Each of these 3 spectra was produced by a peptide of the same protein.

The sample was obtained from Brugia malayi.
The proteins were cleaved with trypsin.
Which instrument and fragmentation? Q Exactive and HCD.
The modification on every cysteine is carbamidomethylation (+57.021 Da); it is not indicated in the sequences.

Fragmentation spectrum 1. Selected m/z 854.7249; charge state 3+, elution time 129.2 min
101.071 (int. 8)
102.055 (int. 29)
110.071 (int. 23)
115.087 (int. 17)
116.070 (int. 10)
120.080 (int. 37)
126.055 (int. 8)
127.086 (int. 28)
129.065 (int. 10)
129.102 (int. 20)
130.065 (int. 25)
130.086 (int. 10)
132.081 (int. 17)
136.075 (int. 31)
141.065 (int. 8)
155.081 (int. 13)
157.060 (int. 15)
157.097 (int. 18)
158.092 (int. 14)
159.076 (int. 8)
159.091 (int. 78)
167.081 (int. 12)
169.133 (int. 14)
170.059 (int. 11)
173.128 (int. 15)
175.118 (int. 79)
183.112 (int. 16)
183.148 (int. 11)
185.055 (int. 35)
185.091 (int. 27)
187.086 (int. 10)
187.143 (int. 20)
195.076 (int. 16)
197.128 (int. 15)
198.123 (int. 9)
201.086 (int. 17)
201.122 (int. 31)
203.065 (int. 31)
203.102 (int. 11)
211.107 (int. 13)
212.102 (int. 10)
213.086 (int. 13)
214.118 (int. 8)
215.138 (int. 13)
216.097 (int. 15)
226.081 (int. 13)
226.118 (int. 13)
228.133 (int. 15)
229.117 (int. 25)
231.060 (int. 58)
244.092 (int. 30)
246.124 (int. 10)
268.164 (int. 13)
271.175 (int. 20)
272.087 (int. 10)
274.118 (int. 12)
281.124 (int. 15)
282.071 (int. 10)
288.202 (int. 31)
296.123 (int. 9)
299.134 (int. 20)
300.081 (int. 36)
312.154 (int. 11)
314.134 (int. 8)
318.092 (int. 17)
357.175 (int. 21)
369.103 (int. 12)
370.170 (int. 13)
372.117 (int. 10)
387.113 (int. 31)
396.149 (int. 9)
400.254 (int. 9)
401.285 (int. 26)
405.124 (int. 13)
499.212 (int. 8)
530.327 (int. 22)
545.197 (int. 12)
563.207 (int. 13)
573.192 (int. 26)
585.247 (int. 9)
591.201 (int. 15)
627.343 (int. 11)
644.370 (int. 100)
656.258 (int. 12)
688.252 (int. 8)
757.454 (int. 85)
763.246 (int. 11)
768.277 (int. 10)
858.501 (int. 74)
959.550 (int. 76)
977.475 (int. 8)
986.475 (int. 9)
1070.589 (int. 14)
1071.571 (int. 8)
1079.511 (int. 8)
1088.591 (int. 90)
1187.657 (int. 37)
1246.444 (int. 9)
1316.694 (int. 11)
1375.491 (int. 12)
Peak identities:
102.055 → immonium E
127.086 → internal GP-CO
155.081 → internal GP
157.097 → internal PS-CO
158.092 → y1-NH3
159.091 → immonium W
167.081 → internal PS-H2O
175.118 → y1
185.091 → internal PS
187.143 → internal TI-CO
197.128 → internal TI-H2O
201.086 → internal AE
201.122 → internal EV-CO
203.065 → a2
203.102 → internal TT
211.107 → internal EV-H2O
212.102 → internal GGP
215.138 → internal TI
216.097 → internal NE-CO
226.081 → internal NE-H2O
228.133 → internal IN
229.117 → internal EV
231.060 → b2
244.092 → internal NE
246.124 → internal SW-CO
271.175 → y2-NH3
274.118 → internal SW
281.124 → internal PSN-H2O
288.202 → y2
299.134 → internal PSN
300.081 → b3-H2O
318.092 → b3
357.175 → internal INE
370.170 → internal PSNA
387.113 → b4-H2O
401.285 → y3
405.124 → b4
499.212 → internal PSNAE
530.327 → y4
563.207 → a5
573.192 → b5-H2O
591.201 → b5
627.343 → y5-NH3
644.370 → y5
757.454 → y6
763.246 → b7
858.501 → y7
959.550 → y8
977.475 → y19-H2O++
986.475 → y19++
1070.589 → y9-H2O
1071.571 → y9-NH3
1079.511 → y20++
1088.591 → y9
1187.657 → y10
1316.694 → y11
1375.491 → b14
Candidates, best first:
- DDSSWGDGGPSNAEVETTINEILR, near certain

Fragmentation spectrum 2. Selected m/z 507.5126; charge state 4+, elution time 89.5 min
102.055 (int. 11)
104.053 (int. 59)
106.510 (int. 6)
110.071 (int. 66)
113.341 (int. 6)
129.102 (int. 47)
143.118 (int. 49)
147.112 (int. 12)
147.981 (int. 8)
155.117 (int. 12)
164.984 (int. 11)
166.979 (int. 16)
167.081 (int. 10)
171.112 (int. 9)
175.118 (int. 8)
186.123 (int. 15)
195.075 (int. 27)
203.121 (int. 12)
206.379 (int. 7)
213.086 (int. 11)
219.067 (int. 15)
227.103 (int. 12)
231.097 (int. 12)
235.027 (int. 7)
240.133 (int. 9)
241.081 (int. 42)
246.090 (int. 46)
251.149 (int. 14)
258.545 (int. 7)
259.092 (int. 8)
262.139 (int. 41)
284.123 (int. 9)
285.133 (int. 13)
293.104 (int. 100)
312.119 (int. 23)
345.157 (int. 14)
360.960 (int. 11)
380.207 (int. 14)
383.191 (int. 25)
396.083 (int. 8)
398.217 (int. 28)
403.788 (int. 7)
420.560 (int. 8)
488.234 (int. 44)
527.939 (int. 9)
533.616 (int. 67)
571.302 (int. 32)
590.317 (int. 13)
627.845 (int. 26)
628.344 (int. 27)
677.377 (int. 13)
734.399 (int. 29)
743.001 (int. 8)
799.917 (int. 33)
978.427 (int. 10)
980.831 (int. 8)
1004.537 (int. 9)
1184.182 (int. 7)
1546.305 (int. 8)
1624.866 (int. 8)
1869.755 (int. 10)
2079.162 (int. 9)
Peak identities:
102.055 → a1
104.053 → immonium M
110.071 → immonium H
129.102 → y1-H2O
143.118 → internal AV-CO
147.112 → y1
171.112 → internal AV
227.103 → internal PE
231.097 → a2
241.081 → b2-H2O
246.090 → internal MN
251.149 → internal LH
259.092 → b2
262.139 → y2
285.133 → internal HF
312.119 → b3-H2O
345.157 → internal VMN
398.217 → internal LHF
488.234 → y4
533.616 → y13+++
571.302 → y9++
590.317 → y15+++
627.845 → y10++
628.344 → y10++ iso1
677.377 → y11++
734.399 → y12++
799.917 → y13++
1004.537 → y8
Candidates, best first:
- EEAVMNVLHFLQKPEDK, near certain

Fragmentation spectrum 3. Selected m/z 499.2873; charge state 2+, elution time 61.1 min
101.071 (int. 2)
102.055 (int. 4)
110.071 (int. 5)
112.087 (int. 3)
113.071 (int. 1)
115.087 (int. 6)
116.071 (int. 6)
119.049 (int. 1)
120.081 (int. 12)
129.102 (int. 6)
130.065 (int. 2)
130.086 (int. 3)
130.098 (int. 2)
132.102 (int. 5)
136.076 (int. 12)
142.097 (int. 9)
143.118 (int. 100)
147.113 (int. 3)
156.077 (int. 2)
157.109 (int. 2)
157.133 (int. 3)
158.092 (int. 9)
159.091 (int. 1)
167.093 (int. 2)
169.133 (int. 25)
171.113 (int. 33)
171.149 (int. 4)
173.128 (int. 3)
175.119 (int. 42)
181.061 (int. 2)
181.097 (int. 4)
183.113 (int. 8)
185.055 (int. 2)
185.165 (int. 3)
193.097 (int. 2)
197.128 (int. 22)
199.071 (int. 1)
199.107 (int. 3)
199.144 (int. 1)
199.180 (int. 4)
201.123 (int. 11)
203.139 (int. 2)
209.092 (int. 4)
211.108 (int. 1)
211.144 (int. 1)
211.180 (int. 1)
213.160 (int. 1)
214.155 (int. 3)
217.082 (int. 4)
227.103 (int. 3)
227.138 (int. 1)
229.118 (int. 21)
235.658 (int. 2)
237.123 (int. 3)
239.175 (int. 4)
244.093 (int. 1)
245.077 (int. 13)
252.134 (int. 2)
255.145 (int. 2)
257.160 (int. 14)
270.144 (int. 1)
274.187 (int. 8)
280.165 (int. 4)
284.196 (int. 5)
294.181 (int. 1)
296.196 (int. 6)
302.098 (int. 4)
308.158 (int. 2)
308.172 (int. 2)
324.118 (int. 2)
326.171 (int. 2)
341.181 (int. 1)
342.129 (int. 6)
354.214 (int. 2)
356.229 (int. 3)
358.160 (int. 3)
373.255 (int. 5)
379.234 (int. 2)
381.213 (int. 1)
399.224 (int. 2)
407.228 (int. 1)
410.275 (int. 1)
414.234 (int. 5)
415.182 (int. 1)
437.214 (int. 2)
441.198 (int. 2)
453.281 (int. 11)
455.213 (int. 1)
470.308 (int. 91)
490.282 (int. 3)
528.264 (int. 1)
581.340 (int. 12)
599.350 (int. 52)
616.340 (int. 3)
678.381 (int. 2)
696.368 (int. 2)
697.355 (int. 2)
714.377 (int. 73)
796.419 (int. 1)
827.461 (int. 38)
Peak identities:
102.055 → immonium E
112.087 → immonium R-NH3
143.118 → a2
157.109 → y1-H2O
158.092 → y1-NH3
169.133 → internal PV-CO
171.113 → b2
171.149 → internal VV-CO
175.119 → y1
197.128 → internal PV
199.107 → internal EP-CO
199.144 → internal VV
201.123 → internal LD-CO
209.092 → internal EP-H2O
217.082 → internal DE-CO
227.103 → internal EP
229.118 → internal LD
235.658 → y4++
245.077 → internal DE
257.160 → y2-NH3
274.187 → y2
284.196 → b3
296.196 → internal PVV
308.158 → internal EPV-H2O
324.118 → internal DEP-H2O
326.171 → internal EPV
342.129 → internal DEP
356.229 → y3-NH3
358.160 → internal LDE
373.255 → y3
381.213 → b4-H2O
399.224 → b4
414.234 → y7++
441.198 → internal DEPV
453.281 → y4-NH3
455.213 → internal LDEP
470.308 → y4
490.282 → parent-H2O++
528.264 → b5
581.340 → y5-H2O
599.350 → y5
696.368 → y6-H2O
697.355 → y6-NH3
714.377 → y6
827.461 → y7
Candidates, best first:
- GLLDEPVVR, near certain

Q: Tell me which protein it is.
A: Bm8921 (Bm8921, A0A0J9XNK3).

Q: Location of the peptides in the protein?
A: GLLDEPVVR (103-111), EEAVMNVLHFLQKPEDK (230-246), DDSSWGDGGPSNAEVETTINEILR (339-362).

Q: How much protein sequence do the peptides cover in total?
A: A total of 50 of 408 residues (12%).